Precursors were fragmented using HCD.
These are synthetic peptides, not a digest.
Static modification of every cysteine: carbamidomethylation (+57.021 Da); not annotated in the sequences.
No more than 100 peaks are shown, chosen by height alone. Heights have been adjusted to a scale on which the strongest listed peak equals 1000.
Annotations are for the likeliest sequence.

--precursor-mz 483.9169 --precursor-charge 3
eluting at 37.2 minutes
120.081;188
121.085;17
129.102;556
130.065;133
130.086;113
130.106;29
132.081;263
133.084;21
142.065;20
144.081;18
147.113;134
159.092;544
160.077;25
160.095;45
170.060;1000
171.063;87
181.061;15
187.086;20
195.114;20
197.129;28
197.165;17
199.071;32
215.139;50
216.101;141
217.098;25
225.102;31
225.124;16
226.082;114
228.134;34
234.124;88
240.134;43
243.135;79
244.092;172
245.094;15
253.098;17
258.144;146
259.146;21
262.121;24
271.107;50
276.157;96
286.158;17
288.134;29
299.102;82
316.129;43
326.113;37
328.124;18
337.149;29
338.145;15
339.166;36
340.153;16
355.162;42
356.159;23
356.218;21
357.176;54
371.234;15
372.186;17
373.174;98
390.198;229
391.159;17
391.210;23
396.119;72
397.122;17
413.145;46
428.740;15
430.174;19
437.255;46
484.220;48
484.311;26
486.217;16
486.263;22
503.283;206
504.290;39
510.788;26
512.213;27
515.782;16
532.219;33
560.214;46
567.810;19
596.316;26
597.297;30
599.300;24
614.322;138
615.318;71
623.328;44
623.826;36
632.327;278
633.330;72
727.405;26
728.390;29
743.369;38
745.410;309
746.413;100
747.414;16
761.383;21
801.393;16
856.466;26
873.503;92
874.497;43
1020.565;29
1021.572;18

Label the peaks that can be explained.
y1 147.11; y2 276.16; y3 390.20; y4 503.28; y5 632.33; y6 745.41; y7 873.50; y7++ 437.26; y8 1020.57; y8++ 510.79; y9++ 567.81; b2 316.13; b3 430.17; y1-H2O 129.10; y1-NH3 130.09; y2-H2O 258.14; y3-H2O 372.19; y3-NH3 373.17; y3-NH3++ 187.09; y5-H2O 614.32; y6-H2O 727.41; y6-NH3 728.39; y7-NH3++ 428.74; y10-H2O++ 623.33; b3-NH3 413.15; b4-NH3 560.21; b6-NH3 801.39; a2 288.13; internal LE-CO 215.14; internal LE-H2O 225.12; internal EN-H2O 226.08; internal IN 228.13; internal LE 243.14; internal EN 244.09; internal EIN-H2O 339.17; internal LEI 356.22; internal EIN 357.18; internal ENF 391.16; internal KLEI 484.31; internal EINE 486.22; Imm-F 120.08; Imm-W 159.09; Imm-F isotope 121.09; y1-H2O isotope 130.11; Imm-W isotope 160.10; internal EN isotope 245.09; y2-H2O isotope 259.15; y4 isotope 504.29; y10-H2O++ isotope 623.83; y5 isotope 633.33; y6 isotope 746.41; y6 2nd isotope 747.41; y8 isotope 1021.57

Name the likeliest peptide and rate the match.
WENFKLEINEK
Confidence in the match: 99%
Other possibilities: none close

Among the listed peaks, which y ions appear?
y1, y2, y3, y4, y5, y6, y7, y8 and y9.